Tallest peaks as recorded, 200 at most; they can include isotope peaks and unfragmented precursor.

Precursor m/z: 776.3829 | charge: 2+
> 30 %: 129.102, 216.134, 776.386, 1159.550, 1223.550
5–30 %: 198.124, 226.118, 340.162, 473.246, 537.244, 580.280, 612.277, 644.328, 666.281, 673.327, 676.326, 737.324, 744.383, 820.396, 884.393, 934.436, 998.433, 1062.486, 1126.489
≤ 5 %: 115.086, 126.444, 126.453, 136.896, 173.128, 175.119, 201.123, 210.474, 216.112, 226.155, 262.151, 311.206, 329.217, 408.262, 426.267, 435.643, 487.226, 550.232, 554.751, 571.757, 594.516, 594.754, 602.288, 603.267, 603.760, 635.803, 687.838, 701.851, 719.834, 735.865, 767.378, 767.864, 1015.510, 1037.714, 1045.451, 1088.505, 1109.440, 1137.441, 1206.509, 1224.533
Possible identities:
- LSKPQNFAEM(+15.99)QSR - 99%
Calculated monoisotopic mass: 1550.7511 Da
Precursor error: +0.1 ppm
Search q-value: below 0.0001
From protein: PRA1 family protein (SMACR_05955, A0A8S8ZVW3)
Residues: 106-118
Taxon: Sordaria macrospora
Order not shown by the fragments: M10-Q11
Annotated peaks: y1 (175.119) | y2 (262.151) | y4 (537.244) | y5 (666.281) | y6 (737.324) | y7 (884.393) | y8 (998.433) | y9 (1126.489) | y10 (1223.550) | y10++ (612.277) | y11++ (676.326) | y12++ (719.834) | b2 (201.123) | b3 (329.217) | b4 (426.267) | b9 (1015.510) | y4-CH4SO (473.246) | y5-CH4SO (602.288) | y6-CH4SO (673.327) | y7-CH4SO (820.396) | y8-CH4SO (934.436) | y9-H2O++ (554.751) | y10-CH4SO (1159.550) | y10-NH3 (1206.509) | y10-CH4SO++ (580.280) | y10-H2O++ (603.267) | y10-NH3++ (603.760) | y11-CH4SO++ (644.328) | y12-CH4SO++ (687.838) | b3-H2O (311.206) | b4-H2O (408.262) | a2 (173.128) | precursor-CH4SO++ (744.383) | precursor-H2O++ (767.378) | precursor-NH3++ (767.864) | precursor++ (776.386) | PQN internal (340.162) | PQNF internal (487.226)

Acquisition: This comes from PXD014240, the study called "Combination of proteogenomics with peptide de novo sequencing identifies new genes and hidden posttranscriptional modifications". This one is from Sordaria macrospora. Recorded for this sample: strain: R19027 (wild type); genotype: wild type; genome: PRJNA391581; material: mycelium; time: 7 days; medium: BMM liquid medium; method: trypsin digestion, pH 8. The proteins underwent trypsin digestion.